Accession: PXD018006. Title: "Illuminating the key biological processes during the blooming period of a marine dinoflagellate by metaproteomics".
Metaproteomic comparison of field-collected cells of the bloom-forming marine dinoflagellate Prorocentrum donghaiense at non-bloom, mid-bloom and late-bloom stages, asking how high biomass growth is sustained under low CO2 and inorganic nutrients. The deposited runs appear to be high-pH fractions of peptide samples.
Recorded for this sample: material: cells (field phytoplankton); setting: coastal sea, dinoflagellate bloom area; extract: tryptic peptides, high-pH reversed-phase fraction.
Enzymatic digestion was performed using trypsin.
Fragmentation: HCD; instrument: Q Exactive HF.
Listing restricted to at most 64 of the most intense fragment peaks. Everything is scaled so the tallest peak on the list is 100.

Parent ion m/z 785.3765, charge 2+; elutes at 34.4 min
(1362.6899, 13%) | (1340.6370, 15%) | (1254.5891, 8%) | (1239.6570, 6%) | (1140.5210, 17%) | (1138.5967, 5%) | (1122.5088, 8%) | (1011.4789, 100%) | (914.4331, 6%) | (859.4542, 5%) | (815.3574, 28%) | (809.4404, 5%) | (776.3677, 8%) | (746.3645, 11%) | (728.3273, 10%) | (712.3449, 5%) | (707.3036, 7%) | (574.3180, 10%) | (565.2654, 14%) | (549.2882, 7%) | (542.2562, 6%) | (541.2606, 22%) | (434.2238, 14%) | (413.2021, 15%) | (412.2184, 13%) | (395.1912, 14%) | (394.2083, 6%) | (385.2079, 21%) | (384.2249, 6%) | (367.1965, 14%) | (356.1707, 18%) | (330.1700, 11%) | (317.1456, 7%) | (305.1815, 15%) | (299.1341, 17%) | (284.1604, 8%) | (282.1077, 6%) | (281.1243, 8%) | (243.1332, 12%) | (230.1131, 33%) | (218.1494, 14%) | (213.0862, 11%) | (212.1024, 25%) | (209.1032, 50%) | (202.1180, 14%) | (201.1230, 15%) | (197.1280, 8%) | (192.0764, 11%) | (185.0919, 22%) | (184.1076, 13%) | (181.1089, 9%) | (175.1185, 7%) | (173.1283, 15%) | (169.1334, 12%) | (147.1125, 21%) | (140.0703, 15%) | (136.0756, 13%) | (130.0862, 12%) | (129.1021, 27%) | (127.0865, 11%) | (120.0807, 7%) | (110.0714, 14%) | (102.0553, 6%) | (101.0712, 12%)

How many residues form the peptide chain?
Its length is 14 residues.

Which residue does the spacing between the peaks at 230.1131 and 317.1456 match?
Gap of 87.0325 observed, consistent with residue mass 87.0320 for serine (S).

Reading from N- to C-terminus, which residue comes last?
Lysine (K).

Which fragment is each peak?
ion	m/z
y(1)	147.1125
y(2)	218.1494
y(3)	305.1815
y(4)	434.2238
y(5)	565.2654
y(6)	728.3273
y(7)	815.3574
y(8)	914.4331
y(9)	1011.4789
y(10)	1140.5210
y(12)	1340.6370
b(2)	230.1131
b(3)	317.1456
y(1)-H2O	129.1021
y(1)-NH3	130.0862
y(2)-NH3	201.1230
y(10)-H2O	1122.5088
y(13)-H2O++	712.3449
b(2)-H2O	212.1024
b(2)-NH3	213.0862
b(3)-H2O	299.1341
b(4)-H2O	412.2184
b(4)-NH3	413.2021
b(5)-H2O	541.2606
a(1)	101.0712
a(2)	202.1180
prec-H2O++	776.3677
PV-CO internal	169.1334
PV internal	197.1280
LE internal	243.1332
PVS internal	284.1604
PVSYME internal	707.3036
immonium E	102.0553
immonium Y	136.0756

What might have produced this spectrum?
#1 QTSLEPVSYMESAK - very strong

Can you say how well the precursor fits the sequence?
Computed m/z 785.3769, giving -0.5 ppm error.

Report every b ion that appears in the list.
b2 and b3.

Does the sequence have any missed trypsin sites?
It has none.